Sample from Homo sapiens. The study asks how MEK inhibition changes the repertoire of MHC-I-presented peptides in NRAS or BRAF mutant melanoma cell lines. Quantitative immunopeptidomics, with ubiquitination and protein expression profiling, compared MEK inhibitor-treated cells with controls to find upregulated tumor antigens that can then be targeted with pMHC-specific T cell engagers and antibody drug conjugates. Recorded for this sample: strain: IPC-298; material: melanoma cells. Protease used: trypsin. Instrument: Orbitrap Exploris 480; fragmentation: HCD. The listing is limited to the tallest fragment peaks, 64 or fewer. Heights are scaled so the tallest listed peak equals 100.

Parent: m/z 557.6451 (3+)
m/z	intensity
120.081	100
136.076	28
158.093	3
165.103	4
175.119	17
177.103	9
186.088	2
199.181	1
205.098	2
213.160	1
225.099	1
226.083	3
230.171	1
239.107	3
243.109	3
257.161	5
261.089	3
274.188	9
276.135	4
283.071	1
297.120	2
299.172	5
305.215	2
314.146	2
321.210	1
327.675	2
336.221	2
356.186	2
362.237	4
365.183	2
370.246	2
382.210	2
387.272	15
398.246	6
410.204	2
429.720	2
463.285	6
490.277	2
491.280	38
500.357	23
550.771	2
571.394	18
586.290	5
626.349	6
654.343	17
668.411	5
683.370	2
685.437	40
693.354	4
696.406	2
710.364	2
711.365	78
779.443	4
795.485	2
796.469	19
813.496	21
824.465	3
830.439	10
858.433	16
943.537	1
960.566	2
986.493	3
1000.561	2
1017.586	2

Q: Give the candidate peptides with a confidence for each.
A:
#1 (+304.21)-GEYGFQNALIVR | almost certain, 99%

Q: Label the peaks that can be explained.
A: 120.081 -> imm F, 711.365 -> b4, 685.437 -> y6, 491.280 -> b2, 136.076 -> imm Y, 500.357 -> y4, 813.496 -> y7, 796.469 -> y7-NH3, 571.394 -> y5, 654.343 -> b3, 175.119 -> y1, 858.433 -> b5, 387.272 -> y3, 830.439 -> a5, 177.103 -> internal GF-CO, 274.188 -> y2, 626.349 -> a3, 463.285 -> a2, 668.411 -> y6-NH3, 257.161 -> y2-NH3, 299.172 -> internal NAL, 362.237 -> b1, 276.135 -> internal FQ, 693.354 -> b4-H2O, 158.093 -> y1-NH3, 986.493 -> b6, 243.109 -> internal QN, 305.215 -> cleaved tag, 205.098 -> internal GF, 1000.561 -> y9-NH3, 186.088 -> internal NA, 960.566 -> y8, 683.370 -> a4, 1017.586 -> y9, 370.246 -> y3-NH3, 314.146 -> internal QNA, 213.160 -> internal IV, 943.537 -> y8-NH3

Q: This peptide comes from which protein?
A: Albumin (ALB, P02769, Bos taurus), residues 422 to 433.